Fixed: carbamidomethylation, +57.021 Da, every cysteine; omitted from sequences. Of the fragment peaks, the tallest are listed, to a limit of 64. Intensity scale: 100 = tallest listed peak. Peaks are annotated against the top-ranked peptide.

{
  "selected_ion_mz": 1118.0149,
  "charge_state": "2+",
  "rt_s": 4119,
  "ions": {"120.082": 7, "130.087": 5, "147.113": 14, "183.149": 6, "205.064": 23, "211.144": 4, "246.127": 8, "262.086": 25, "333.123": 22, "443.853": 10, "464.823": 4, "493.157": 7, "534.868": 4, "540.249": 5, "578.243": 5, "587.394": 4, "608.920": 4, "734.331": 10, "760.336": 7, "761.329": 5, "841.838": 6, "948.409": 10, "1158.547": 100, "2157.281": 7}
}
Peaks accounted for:
m/z 1158.55: y10
m/z 262.09: b3
m/z 205.06: b2
m/z 333.12: b4
m/z 147.11: y1
m/z 948.41: y8
m/z 760.34: y6
m/z 120.08: Imm-F
m/z 493.16: b5
m/z 183.15: internal PL-CO
m/z 130.09: y1-NH3
m/z 540.25: y4
m/z 211.14: internal PL
Candidate peptides:
1) M[Oxidation]GGACIGSDLVPLSTGYDFMK (90%)
PTMs: oxidation on M1
Mass error: +4.2 ppm
Intensity explained: 78%
Backbone bonds with an ion: 9 of 20
From protein: ATP-grasp domain-containing protein (HMPREF9195_00278, A0AA87NN07)
Protein positions: 272-292
Order not fixed by the main ion series: M1-G2, I6-V11, P12-L13, S14-T15, G16-Y17, D18-M20

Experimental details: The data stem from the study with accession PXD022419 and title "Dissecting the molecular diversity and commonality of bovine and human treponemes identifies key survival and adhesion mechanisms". Sample details: material: cell pellet. The proteins were cleaved with trypsin. Instrument for these spectra: Q Exactive.